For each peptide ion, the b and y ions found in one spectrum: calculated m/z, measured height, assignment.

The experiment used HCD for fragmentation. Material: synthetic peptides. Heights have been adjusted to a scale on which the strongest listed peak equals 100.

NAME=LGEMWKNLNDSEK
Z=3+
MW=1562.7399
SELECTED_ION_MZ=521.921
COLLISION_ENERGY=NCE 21
171.113  13.5 b2+
300.155  8.1 b3+
474.243  5.4 y8++
478.214  2.7 y4+
567.283  21.6 y9++
592.257  10.8 y5+
632.803  32.4 y10++
697.324  37.8 y11++
725.835  100.0 y12++
819.384  2.7 y7+

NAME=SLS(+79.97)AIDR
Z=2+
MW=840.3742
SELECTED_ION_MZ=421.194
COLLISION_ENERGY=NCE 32
175.119  76.0 y1+
201.123  13.0 b2+
290.146  35.0 y2+
368.122  2.0 b3+
403.230  100.0 y3+
474.267  63.0 y4+

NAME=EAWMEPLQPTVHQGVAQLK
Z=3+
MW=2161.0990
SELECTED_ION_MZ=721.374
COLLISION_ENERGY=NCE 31
147.113  7.0 y1+
201.087  9.0 b2+
260.197  11.0 y2+
387.166  42.0 b3+
388.255  4.0 y3+
440.754  5.0 y8++
459.293  9.0 y4+
490.288  3.0 y9++
518.207  7.0 b4+
540.812  2.0 y10++
558.361  1.0 y5+
589.338  51.0 y11++
615.382  13.0 y6+
647.249  5.0 b5+
653.367  6.0 y12++
709.909  7.0 y13++
743.441  11.0 y7+
758.436  99.0 y14++
822.957  12.0 y15++
880.500  25.0 y8+
888.477  9.0 y16++
979.568  6.0 y9+
981.517  2.0 y17++
1080.616  5.0 y10+
1177.669  100.0 y11+
1305.727  3.0 y12+
1418.811  2.0 y13+
1515.864  2.0 y14+

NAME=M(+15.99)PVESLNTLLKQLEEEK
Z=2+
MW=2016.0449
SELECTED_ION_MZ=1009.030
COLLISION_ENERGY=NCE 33
147.113  25.6 y1+
245.095  73.1 b2+
276.155  37.2 y2+
344.164  100.0 b3+
405.198  25.6 y3+
473.206  41.0 b4+
534.241  50.0 y4+
560.238  14.1 b5+
647.325  46.1 y5+
772.930  17.9 y13++
775.383  60.3 y6+
837.451  16.7 y14++
886.986  7.7 y15++
903.478  74.4 y7+
935.512  30.8 y16++
1016.562  57.7 y8+
1114.581  10.3 b10+
1129.646  41.0 y9+
1230.694  33.3 y10+
1344.737  59.0 y11+
1457.821  24.4 y12+
1544.853  47.4 y13+
1673.896  42.3 y14+
1741.904  7.7 b15+
1772.964  10.3 y15+

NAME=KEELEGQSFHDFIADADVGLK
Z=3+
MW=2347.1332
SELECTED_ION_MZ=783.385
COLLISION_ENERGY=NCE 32
147.113  62.1 y1+
258.145  20.3 b2+
260.197  24.3 y2+
317.218  59.4 y3+
387.187  13.5 b3+
416.287  89.2 y4+
500.271  9.5 b4+
531.314  12.2 y5+
593.280  23.0 b10++
602.351  32.4 y6+
629.314  13.5 b5+
650.794  100.0 b11++
717.378  24.3 y7+
724.328  41.9 b12++
767.880  8.1 y14++
780.870  24.3 b13++
788.415  68.9 y8+
814.394  10.8 b7+
816.389  10.8 b14++
860.420  29.7 y16++
873.902  16.2 b15++
901.499  37.8 y9+
909.421  5.4 b16++
924.942  20.3 y17++
966.934  33.8 b17++
981.484  25.7 y18++
1016.468  4.1 b18++
1044.979  6.8 b19++
1046.005  31.1 y19++
1101.521  9.5 b20++
1110.526  20.3 y20++
1163.594  50.0 y11+
1300.653  18.9 y12+
1534.754  9.5 y14+